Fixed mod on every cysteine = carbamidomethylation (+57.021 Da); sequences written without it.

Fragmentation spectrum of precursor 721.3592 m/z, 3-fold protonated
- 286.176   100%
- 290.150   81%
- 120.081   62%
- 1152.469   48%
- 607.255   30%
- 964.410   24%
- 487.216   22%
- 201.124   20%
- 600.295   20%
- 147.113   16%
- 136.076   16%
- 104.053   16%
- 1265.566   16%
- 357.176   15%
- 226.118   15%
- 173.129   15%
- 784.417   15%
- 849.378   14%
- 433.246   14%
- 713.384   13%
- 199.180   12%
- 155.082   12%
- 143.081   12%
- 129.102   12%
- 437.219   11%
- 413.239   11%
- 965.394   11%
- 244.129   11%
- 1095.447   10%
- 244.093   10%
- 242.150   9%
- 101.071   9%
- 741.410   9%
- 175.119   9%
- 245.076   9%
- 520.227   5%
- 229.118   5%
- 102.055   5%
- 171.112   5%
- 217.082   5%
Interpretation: (+43.01)-SLQDIIAILGMDELSEEDK (confident, 99%)
Mods: carbamylation on the N-terminus
Calculated mass: 2161.0460 Da
Precursor mass error: +4.5 ppm
Bonds covered: 13 of 18
Protein's organism: Homo sapiens
Measured neutral mass: 2161.056 Da
Order taken from the database: S1-L2, Q3-D4, E13-L14, E16-D18
Peak assignments: 101.071 immonium Q | 102.055 immonium E | 104.053 immonium M | 129.102 y1-H2O | 147.113 y1 | 226.118 b2-H2O | 244.129 b2 | 357.176 LQD internal | 413.239 DIIA internal | 487.216 b4 | 520.227 y4 | 600.295 b5 | 607.255 y5 | 713.384 b6 | 784.417 b7 | 849.378 y7 | 964.410 y8 | 1095.447 y9 | 1152.469 y10 | 1265.566 y11

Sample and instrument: The material is from Homo sapiens. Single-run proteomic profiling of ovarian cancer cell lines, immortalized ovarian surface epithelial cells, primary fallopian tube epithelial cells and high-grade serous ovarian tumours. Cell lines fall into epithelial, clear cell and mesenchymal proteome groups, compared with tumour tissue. Conditions of this sample: material: cell line; strain: TOV112DR. Peptides were produced with trypsin as the protease. Peptide fragmentation: HCD.